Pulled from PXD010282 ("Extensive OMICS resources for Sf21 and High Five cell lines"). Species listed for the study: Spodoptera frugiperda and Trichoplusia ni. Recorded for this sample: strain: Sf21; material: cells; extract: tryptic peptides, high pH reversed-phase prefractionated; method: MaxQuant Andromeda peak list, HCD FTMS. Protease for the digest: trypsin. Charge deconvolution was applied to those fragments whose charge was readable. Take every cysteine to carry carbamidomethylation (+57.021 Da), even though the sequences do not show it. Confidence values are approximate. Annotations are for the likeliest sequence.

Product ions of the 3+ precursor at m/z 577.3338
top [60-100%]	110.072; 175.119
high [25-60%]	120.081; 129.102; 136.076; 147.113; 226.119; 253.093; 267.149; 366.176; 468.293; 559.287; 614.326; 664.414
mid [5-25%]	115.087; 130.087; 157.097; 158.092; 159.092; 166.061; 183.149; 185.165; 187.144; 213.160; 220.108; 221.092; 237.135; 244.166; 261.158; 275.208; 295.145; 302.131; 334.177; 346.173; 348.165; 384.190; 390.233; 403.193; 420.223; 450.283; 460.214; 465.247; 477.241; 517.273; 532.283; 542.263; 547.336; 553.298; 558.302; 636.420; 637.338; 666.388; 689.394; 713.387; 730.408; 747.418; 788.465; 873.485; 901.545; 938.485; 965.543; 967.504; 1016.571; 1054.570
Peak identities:
  129.10 y1-H2O
  130.09 y1-NH3
  136.08 imm Y
  147.11 y1
  175.12 b3-H2O²⁺
  237.14 b2-NH3
  275.21 y2
  390.23 y3
  450.28 b4-H2O
  468.29 b4
  547.34 b5-H2O
  553.30 y4
  636.42 a6
  664.41 b6
  666.39 y5
  730.41 y13-NH3²⁺
  965.54 b9
  967.50 y8
Plausible peptides: {"RPLTPVVSDVIYDKK": 0.99}
Calculated mass: 1728.9774 Da
Precursor mass error: +1.2 ppm
Intensity explained: 34%
Observed mass: 1728.980 Da